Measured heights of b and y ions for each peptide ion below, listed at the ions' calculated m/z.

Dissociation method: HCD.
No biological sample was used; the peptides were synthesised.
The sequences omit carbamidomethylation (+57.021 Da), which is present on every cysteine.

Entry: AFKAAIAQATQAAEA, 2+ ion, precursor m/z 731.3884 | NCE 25
- 219.113(9) b2
- 290.135(30) y3
- 347.208(11) b3
- 361.172(21) y4
- 418.245(34) b4
- 551.306(100) b11^2
- 586.825(87) b12^2
- 602.366(59) b6
- 622.336(13) y13^2
- 661.315(20) y7
- 686.865(49) b14^2
- 801.462(37) b8
- 860.411(11) y9
- 1101.605(46) b11
- 1172.642(60) b12

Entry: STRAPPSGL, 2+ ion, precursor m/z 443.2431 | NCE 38
- 132.102(94) y1
- 189.087(4) b2
- 189.123(59) y2
- 208.616(9) b4^2
- 257.143(61) b5^2
- 276.155(3) y3
- 305.669(6) b6^2
- 345.188(65) b3
- 373.208(12) y4
- 416.225(100) b4
- 470.261(15) y5
- 513.278(20) b5
- 610.331(4) b6
- 697.363(35) b7
- 754.384(41) b8
- 798.447(2) y8

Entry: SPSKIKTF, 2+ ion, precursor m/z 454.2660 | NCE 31
- 166.086(40) y1
- 185.092(43) b2
- 267.134(40) y2
- 371.727(26) b7^2
- 395.229(34) y3
- 410.750(100) y7^2
- 508.313(16) y4
- 513.303(20) b5
- 636.408(17) y5
- 641.398(21) b6
- 723.440(54) y6

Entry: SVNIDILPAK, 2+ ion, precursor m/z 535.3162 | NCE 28
- 147.113(4) y1
- 187.108(40) b2
- 218.150(3) y2
- 301.151(32) b3
- 315.203(61) y3
- 385.245(1) y7^2
- 414.235(4) b4
- 428.287(15) y4
- 442.266(4) y8^2
- 529.262(4) b5
- 541.371(13) y5
- 642.346(2) b6
- 656.398(70) y6
- 755.430(1) b7
- 769.482(26) y7
- 883.525(100) y8

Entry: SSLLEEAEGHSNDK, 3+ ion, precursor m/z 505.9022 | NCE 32
- 147.113(19) y1
- 175.071(48) b2
- 262.140(11) y2
- 288.155(22) b3
- 300.640(4) y5^2
- 329.151(9) y6^2
- 376.183(11) y3
- 393.672(8) y7^2
- 401.239(2) b4
- 429.191(25) y8^2
- 463.215(44) y4
- 493.712(34) y9^2
- 527.246(3) b10^2
- 530.282(4) b5
- 558.234(77) y10^2
- 600.274(22) y5
- 614.776(100) y11^2
- 657.295(61) y6
- 671.318(26) y12^2
- 714.834(5) y13^2
- 786.338(37) y7
- 857.375(55) y8
- 986.417(47) y9
- 1115.460(30) y10
- 1228.544(3) y11

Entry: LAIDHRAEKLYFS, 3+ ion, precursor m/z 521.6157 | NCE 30
- 106.050(19) y1
- 185.128(56) b2
- 253.118(24) y2
- 298.213(3) b3
- 413.239(7) b4
- 416.182(7) y3
- 507.274(15) y8^2
- 517.791(14) b9^2
- 574.333(9) b10^2
- 575.804(89) y9^2
- 633.317(43) y10^2
- 655.864(12) b11^2
- 689.859(96) y11^2
- 725.378(100) y12^2
- 729.399(9) b12^2
- 1034.574(5) b9

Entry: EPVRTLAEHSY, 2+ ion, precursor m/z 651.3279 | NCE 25
- 182.081(2) y1
- 269.113(16) y2
- 406.172(22) y3
- 482.272(2) b4
- 517.275(83) b9^2
- 535.215(8) y4
- 538.280(13) y9^2
- 560.791(100) b10^2
- 583.320(1) b5
- 586.807(48) y10^2
- 606.252(7) y5
- 696.404(7) b6
- 719.336(1) y6
- 767.441(13) b7
- 820.384(2) y7
- 896.484(53) b8
- 976.485(2) y8
- 1033.542(15) b9

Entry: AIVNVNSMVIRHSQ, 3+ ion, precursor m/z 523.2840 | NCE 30
- 147.076(32) y1
- 185.128(51) b2
- 186.087(1) y3^2
- 234.108(10) y2
- 284.197(6) b3
- 371.167(6) y3
- 398.240(3) b4
- 435.734(3) y7^2
- 479.250(7) y8^2
- 527.268(20) y4
- 536.272(23) y9^2
- 585.806(31) y10^2
- 640.353(18) y5
- 642.828(66) y11^2
- 692.362(100) y12^2
- 711.388(3) b13^2
- 739.421(16) y6
- 748.904(3) y13^2
- 870.461(10) y7
- 957.493(13) y8
- 1071.536(19) y9
- 1170.605(5) y10

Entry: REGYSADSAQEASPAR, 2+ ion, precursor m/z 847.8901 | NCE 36
- 175.119(40) y1
- 286.151(8) b2
- 343.209(11) y3
- 430.241(9) y4
- 501.278(38) y5
- 533.233(3) b10^2
- 597.755(3) b11^2
- 630.321(3) y6
- 664.305(5) b6
- 779.332(88) b7
- 829.416(5) y8
- 866.364(5) b8
- 916.448(100) y9
- 937.401(16) b9
- 1031.475(10) y10
- 1065.460(14) b10
- 1102.512(5) y11
- 1189.544(10) y12
- 1194.502(23) b11
- 1265.539(8) b12
- 1352.571(17) b13
- 1409.629(13) y14
- 1520.661(4) b15
- 1538.672(9) y15

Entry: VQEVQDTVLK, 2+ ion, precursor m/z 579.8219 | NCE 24
- 147.113(5) y1
- 228.134(48) b2
- 260.197(4) y2
- 357.177(18) b3
- 359.265(1) y3
- 456.245(5) b4
- 460.313(4) y4
- 530.288(18) y9^2
- 575.340(7) y5
- 703.398(19) y6
- 802.467(23) y7
- 899.447(10) b8
- 931.509(100) y8
- 1012.531(1) b9
- 1059.568(4) y9

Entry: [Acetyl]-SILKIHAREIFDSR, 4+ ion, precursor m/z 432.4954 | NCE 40
- 175.119(12) y1
- 243.134(1) b2
- 262.151(100) y2
- 377.178(5) y3
- 377.528(5) y9^3
- 457.921(2) y11^3
- 497.259(6) y8^2
- 524.246(5) y4
- 565.789(24) y9^2
- 622.331(26) y10^2
- 637.330(3) y5
- 686.378(11) y11^2
- 742.920(3) y12^2
- 766.373(4) y6

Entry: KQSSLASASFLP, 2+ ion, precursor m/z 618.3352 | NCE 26
- 116.071(100) y1
- 229.155(23) y2
- 387.211(2) b8^2
- 430.727(8) b9^2
- 431.225(4) b4
- 504.261(5) b10^2
- 544.309(4) b5
- 560.803(8) b11^2
- 615.346(6) b6
- 702.378(3) b7
- 773.415(6) b8
- 860.447(14) b9
- 979.509(2) y10
- 1007.516(60) b10
- 1120.600(61) b11

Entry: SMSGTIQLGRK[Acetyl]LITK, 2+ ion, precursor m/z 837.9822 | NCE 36
- 147.113(54) y1
- 219.080(66) b2
- 248.160(100) y2
- 306.112(18) b3
- 361.245(26) y3
- 464.181(15) b5
- 474.329(8) y4
- 549.853(8) y9^2
- 577.265(8) b6
- 601.322(16) b11^2
- 606.395(10) y10^2
- 644.434(3) y5
- 657.864(3) b12^2
- 685.430(9) y12^2
- 728.946(21) y13^2
- 800.535(3) y6
- 818.408(3) b8
- 857.557(78) y7
- 970.641(78) y8
- 1031.530(21) b10
- 1098.699(96) y9
- 1201.636(21) b11
- 1211.783(44) y10
- 1312.831(13) y11
- 1314.720(38) b12
- 1369.853(27) y12
- 1427.804(29) b13
- 1456.885(44) y13
- 1528.852(3) b14

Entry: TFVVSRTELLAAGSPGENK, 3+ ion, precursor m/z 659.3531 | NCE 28
- 147.113(4) y1
- 249.123(55) b2
- 261.156(12) y2
- 272.640(5) y5^2
- 316.156(1) y6^2
- 348.192(20) b3
- 415.704(2) y9^2
- 447.260(1) b4
- 460.745(10) b8^2
- 472.246(2) y10^2
- 517.287(26) b9^2
- 544.273(58) y5
- 573.830(21) b10^2
- 609.348(12) b11^2
- 631.305(21) y6
- 644.867(2) b12^2
- 688.326(88) y7
- 690.393(2) b6
- 721.884(2) y14^2
- 759.363(70) y8
- 765.400(20) y15^2
- 814.934(50) y16^2
- 830.400(67) y9
- 864.468(100) y17^2
- 920.484(27) b8
- 943.484(12) y10
- 1033.568(61) b9
- 1146.652(18) b10
- 1185.611(1) y12
- 1217.689(7) b11